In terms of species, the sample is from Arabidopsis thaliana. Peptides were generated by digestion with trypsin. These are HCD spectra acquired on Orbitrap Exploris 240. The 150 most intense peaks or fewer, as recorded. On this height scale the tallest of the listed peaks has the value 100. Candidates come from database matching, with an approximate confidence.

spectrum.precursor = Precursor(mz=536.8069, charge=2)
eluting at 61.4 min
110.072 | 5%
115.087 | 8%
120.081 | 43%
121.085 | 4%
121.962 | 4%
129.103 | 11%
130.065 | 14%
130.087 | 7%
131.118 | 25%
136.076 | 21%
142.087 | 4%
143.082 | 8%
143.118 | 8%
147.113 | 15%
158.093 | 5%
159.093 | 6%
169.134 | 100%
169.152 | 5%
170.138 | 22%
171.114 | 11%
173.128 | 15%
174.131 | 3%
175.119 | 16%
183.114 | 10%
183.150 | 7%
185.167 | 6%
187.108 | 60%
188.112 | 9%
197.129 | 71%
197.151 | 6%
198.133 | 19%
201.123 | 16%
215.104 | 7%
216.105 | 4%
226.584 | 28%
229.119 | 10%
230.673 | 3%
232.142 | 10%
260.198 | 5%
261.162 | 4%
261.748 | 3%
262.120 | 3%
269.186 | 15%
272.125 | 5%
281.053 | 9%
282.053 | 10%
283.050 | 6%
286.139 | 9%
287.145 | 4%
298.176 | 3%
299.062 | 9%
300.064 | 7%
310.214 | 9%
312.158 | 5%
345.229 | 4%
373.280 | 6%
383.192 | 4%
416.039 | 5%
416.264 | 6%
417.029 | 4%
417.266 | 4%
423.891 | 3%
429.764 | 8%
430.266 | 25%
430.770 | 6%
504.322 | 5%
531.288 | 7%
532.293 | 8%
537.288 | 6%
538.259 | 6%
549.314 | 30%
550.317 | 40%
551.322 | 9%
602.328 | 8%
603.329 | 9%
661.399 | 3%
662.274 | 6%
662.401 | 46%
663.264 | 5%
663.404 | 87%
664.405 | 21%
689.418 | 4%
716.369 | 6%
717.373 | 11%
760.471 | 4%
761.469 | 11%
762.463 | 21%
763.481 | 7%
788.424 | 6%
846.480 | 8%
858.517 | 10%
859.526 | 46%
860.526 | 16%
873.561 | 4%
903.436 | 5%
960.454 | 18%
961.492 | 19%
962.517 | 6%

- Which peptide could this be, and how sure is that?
  DVPVIGFIGR
Probability correct: 90%

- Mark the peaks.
  120.081 = imm F; 121.085 = imm F isotope; 158.093 = y1-NH3; 175.119 = y1; 187.108 = a2; 188.112 = a2 isotope; 215.104 = b2; 232.142 = y2; 310.214 = PVI internal; 312.158 = b3; 345.229 = y3; 429.764 = y8++; 532.293 = y5-NH3; 549.314 = y5; 662.401 = y6; 761.469 = y7; 858.517 = y8